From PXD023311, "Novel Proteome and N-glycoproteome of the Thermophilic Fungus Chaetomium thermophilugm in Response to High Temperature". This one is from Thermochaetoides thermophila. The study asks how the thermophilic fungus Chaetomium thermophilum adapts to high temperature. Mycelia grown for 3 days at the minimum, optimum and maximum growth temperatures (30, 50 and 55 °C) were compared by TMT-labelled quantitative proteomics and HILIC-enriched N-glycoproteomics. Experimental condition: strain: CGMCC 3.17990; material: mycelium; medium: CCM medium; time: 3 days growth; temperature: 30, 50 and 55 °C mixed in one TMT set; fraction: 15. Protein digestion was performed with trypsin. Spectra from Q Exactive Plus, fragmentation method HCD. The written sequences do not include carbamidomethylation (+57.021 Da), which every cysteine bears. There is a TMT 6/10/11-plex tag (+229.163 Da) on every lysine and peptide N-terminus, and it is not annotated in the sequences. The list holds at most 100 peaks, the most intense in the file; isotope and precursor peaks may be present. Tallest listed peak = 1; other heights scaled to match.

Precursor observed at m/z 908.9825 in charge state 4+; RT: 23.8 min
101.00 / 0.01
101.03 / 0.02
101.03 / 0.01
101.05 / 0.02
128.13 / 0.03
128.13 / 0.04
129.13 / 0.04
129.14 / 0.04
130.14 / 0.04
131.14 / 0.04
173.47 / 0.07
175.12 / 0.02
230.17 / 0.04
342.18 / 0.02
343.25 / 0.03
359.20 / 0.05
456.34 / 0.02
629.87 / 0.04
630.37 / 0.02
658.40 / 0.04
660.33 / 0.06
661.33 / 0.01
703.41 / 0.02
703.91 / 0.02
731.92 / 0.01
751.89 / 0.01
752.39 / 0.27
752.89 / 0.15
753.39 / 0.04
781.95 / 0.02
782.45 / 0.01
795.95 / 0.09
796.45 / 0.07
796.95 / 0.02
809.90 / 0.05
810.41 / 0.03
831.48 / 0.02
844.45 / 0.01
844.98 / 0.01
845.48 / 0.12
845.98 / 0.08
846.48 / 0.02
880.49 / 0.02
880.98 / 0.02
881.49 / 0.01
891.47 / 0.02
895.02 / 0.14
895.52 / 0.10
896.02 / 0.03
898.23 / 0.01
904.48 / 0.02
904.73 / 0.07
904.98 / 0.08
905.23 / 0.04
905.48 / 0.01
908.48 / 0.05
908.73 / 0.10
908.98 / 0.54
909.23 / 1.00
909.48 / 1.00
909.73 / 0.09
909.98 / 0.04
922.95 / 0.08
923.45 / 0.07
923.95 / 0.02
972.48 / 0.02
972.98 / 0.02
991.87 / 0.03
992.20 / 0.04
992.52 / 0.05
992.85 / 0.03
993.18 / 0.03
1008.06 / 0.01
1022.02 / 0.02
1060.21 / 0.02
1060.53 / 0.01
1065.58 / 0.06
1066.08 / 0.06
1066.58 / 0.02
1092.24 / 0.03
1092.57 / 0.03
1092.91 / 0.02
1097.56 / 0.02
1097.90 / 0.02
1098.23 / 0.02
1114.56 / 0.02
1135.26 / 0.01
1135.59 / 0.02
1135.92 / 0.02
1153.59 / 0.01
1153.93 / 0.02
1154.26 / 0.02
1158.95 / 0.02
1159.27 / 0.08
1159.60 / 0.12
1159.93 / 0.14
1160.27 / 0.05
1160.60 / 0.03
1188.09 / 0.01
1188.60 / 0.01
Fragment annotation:
175.12 y1
359.20 y3
660.33 y6
752.39 y11++
809.90 y12++
922.95 y14++
972.48 y15++
1022.02 y16++
1114.56 y18++
1188.09 y19++
1097.56 y25+++
343.25 b1
456.34 b2
658.40 b4
629.87 b7++
703.41 b8++
731.92 b9++
795.95 b10++
845.48 b11++
895.02 b12++
1008.06 b14++
1065.58 b15++
991.87 b20+++
1092.24 b23+++
342.18 y3-NH3
904.48 precursor-H2O++++
904.73 precursor-NH3++++
908.98 precursor++++
230.17 tag ion
128.13 reporter
128.13 reporter
129.13 reporter
129.14 reporter
130.14 reporter
131.14 reporter
630.37 b7++ 13C
661.33 y6 13C
703.91 b8++ 13C
752.89 y11++ 13C
753.39 y11++ 13C2
796.45 b10++ 13C
796.95 b10++ 13C2
810.41 y12++ 13C
845.98 b11++ 13C
846.48 b11++ 13C2
895.52 b12++ 13C
896.02 b12++ 13C2
904.98 precursor-NH3++++ 13C
905.23 precursor-NH3++++ 13C2
905.48 precursor-NH3++++ 13C3
909.23 precursor++++ 13C
909.48 precursor++++ 13C2
909.73 precursor++++ 13C3
923.45 y14++ 13C
923.95 y14++ 13C2
972.98 y15++ 13C
992.20 b20+++ 13C
1066.08 b15++ 13C
1066.58 b15++ 13C2
1092.57 b23+++ 13C
1092.91 b23+++ 13C2
1097.90 y25+++ 13C
1098.23 y25+++ 13C2
1188.60 y19++ 13C
Top candidate: IISDKNEFGQVVPEN(+0.98)GQKWDATEPSR
Estimated confidence: 0.99
Modified residues: deamidation on N15 | Theoretical neutral mass: 3631.9091 Da | Precursor error: -2.3 ppm | Backbone bonds with an ion: 14 of 25 | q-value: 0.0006 | Protein match: Beta-xylanase (CTHT_0050050, G0SBF1) | Position in protein: 51-76 | Taxon: Chaetomium thermophilum | Measured neutral mass: 3631.901 Da | Residues whose order the peaks leave open: S3-D4, K5-E7, P13-E14, G16-D20, A21-E23, P24-S25